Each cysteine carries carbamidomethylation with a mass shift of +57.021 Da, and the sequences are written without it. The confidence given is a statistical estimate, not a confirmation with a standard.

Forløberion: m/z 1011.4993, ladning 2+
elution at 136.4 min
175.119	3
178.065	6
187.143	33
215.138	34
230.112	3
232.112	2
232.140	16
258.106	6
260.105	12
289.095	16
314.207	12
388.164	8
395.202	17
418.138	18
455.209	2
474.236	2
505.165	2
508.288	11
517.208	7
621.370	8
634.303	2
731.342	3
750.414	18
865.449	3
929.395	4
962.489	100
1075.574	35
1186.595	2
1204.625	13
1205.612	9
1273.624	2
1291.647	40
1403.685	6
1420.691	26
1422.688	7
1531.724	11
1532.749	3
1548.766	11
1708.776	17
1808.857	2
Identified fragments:
  175.119 y1
  232.140 y2
  395.202 y3
  508.288 y4
  621.370 y5
  750.414 y6
  865.449 y7
  962.489 y8
  1075.574 y9
  1204.625 y10
  1291.647 y11
  1420.691 y12
  1548.766 y13
  1708.776 y14
  215.138 b2
  314.207 b3
  474.236 b4
  731.342 b6
  1186.595 y10-18
  1531.724 y13-17
  929.395 b8-18
  187.143 a2
  230.112 int. QE-28
  232.112 int. VC-28
  258.106 int. QE
  260.105 int. VC
  289.095 int. CQ
  388.164 int. VCQ
  418.138 int. CQE
  455.209 int. ELPD
  517.208 int. VCQE
Interpretation: TIVCQESELPDELLYGR - confident, 99%
Theoretical neutral mass: 2020.9776 Da
Precursor error: +3.2 ppm
Bonds covered: 15 of 16
Source protein: LanC-like protein 2 (Lancl2, Q9JJK2)
Protein positions: 184-200
Order not shown by the fragments: T1-I2

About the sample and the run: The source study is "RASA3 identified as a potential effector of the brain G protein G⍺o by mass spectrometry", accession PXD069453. Species sampled: Mus musculus. Experimental condition: material: whole brain lysate immunoprecipitate; treatment: anti-Gαo IP, GDP; dose: 100 µM nucleotide; extract: gel plug in-gel tryptic digest. Enzymatic digestion was performed using trypsin. MS/MS acquired on Q Exactive Plus.